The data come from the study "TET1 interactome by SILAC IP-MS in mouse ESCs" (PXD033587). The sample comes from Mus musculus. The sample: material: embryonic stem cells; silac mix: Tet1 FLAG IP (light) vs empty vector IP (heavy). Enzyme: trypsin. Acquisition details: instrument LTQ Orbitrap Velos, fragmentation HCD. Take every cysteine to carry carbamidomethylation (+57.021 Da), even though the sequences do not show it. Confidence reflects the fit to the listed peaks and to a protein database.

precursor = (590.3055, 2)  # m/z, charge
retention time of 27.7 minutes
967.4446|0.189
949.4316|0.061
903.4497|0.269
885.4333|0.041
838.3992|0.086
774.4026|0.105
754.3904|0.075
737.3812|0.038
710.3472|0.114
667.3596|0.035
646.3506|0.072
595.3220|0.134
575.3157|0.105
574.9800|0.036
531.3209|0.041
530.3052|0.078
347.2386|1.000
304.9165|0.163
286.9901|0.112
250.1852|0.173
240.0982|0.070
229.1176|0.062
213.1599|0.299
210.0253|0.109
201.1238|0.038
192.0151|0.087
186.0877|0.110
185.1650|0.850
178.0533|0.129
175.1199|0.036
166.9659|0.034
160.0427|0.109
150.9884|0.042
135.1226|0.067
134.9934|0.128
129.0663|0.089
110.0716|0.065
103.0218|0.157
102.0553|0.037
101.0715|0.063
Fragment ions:
- y2 +PK(+6.02), 250.19
- y3 +P, 347.24
- y5 +TM(+15.99), 595.32
- y6 +D, 710.35
- y7 +Q, 838.40
- y8 +E, 967.44
- b2 +IV, 213.16
- y1-H2O, 135.12
- y5-CH4SO, 531.32
- y6-CH4SO, 646.35
- y7-CH4SO, 774.40
- y8-CH4SO, 903.45
- y8-H2O, 949.43
- a2, 185.17
- internal-VE-CO, 201.12
- internal-VE, 229.12
- immonium Q, 101.07
- immonium E, 102.06
Call: IVEQDTM(+15.99)PPK(+6.02) - 0.99
Precursor mass error: +1.3 ppm; Order taken from the database: I1-V2, T6-M7, P9-K10